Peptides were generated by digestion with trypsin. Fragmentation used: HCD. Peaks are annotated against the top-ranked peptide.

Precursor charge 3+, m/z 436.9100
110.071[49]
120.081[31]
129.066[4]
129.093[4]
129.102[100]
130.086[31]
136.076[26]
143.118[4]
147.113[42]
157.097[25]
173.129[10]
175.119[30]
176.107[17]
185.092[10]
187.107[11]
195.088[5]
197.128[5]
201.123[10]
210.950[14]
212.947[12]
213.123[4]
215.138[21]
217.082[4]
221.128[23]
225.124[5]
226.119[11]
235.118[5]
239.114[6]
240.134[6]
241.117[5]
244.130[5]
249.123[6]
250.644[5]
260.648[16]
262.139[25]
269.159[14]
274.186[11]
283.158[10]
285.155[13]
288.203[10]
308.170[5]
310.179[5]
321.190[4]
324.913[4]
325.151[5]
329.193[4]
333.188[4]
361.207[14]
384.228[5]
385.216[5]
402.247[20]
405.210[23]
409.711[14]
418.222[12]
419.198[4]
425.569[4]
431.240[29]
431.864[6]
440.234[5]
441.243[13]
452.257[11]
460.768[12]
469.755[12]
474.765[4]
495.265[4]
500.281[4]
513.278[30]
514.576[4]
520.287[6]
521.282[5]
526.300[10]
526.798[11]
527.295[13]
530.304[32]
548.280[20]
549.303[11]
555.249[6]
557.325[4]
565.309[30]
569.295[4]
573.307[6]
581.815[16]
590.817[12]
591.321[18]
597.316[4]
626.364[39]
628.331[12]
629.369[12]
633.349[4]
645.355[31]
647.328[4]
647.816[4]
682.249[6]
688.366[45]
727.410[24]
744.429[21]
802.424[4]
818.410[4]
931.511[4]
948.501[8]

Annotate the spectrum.
147.113: y1, 262.139: y2, 361.207: y3, 645.355: y6, 744.429: y7, 441.243: y8++, 469.755: y9++, 526.300: y10++, 590.817: y11++, 565.309: b5, 283.158: b5++, 418.222: b8++, 474.765: b9++, 581.815: b11++, 129.102: y1-H2O, 130.086: y1-NH3, 244.130: y2-H2O, 628.331: y6-NH3, 240.134: b2-H2O, 241.117: b2-NH3, 548.280: b5-NH3, 818.410: b8-NH3, 409.711: b8-NH3++, 431.240: prec-NH3+++, 285.155: int(NGL), 308.170: int(LGH), 110.071: Imm-H, 526.798: y10++ isotope, 527.295: y10++ 2nd isotope

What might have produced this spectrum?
{"KELGHVNGLVDK": "fairly confident, 90%"}

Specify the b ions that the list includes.
b5, b8, b9 and b11.

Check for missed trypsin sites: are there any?
The peptide has 1, after K1.

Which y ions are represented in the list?
y1, y2, y3, y6, y7, y8, y9, y10 and y11.

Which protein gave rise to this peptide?
PHD finger protein 12 (PHF12, Q96QT6), residues 113 to 124.